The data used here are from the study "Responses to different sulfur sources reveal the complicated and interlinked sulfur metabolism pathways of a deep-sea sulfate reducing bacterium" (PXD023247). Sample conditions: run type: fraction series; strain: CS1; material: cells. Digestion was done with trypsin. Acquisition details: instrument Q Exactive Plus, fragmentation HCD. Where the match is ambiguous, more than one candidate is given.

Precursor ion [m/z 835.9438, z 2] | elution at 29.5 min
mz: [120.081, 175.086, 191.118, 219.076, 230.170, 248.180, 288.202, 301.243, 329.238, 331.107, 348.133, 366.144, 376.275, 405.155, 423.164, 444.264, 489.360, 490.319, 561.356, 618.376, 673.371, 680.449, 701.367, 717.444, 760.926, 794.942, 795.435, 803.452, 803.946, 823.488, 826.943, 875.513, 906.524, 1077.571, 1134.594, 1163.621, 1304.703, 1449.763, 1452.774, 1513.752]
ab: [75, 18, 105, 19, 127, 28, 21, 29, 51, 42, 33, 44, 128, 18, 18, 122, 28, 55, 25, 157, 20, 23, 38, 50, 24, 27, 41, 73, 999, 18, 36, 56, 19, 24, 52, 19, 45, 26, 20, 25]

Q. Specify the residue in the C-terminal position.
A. Lysine (K).

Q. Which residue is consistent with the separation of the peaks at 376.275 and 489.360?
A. Taking the difference yields 113.085, in agreement with leucine or isoleucine (L/I), residue mass 113.084.

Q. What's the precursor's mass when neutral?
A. It comes to 1669.873 Da, via (m/z − 1.00728) × 2.

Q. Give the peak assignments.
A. {"y1 +K(tmt)": 376.28, "y2 +L": 489.36, "y5 +GNY": 823.49, "b1 +(tmt)-V": 329.24, "b2 +D": 444.26, "b4 +QE": 701.37, "y6-64": 906.52, "y8-64": 1163.62, "a1": 301.24, "a4": 673.37, "parent-64^2": 803.95, "parent-18^2": 826.94, "intact tag": 230.17}

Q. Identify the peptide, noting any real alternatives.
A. (tmt)-VDQEM(ox)GNYLK(tmt)
How sure: 99%

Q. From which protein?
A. Hemerythrin (DQK91_08710, A0A6P1ZJ82), residues 122 to 131.